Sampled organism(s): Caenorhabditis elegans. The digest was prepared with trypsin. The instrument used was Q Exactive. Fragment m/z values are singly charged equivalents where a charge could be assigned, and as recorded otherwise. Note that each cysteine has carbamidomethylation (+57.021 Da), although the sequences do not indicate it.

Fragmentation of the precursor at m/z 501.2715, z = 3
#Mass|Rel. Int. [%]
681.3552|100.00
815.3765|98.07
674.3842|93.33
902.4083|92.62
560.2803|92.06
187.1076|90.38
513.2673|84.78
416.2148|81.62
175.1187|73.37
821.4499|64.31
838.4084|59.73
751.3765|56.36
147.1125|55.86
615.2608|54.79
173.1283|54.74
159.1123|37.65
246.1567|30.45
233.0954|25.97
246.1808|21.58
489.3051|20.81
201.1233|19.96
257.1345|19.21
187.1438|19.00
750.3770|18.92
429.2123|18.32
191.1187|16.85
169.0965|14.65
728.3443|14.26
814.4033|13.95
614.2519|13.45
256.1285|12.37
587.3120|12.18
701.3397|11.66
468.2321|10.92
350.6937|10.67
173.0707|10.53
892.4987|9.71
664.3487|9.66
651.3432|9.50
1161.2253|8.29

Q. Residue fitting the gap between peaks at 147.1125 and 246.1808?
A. It works out to 99.0683, which fits valine (V) (residue mass 99.0684).

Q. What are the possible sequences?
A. KSEAPPAFGQSGVVK (99%)

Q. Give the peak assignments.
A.
- 147.1125: y1
- 246.1808: y2
- 173.1283: y3++
- 489.3051: y5
- 674.3842: y7
- 821.4499: y8
- 892.4987: y9
- 416.2148: b4
- 513.2673: b5
- 257.1345: b5++
- 681.3552: b7

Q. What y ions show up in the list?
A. y1, y2, y3, y5, y7, y8 and y9.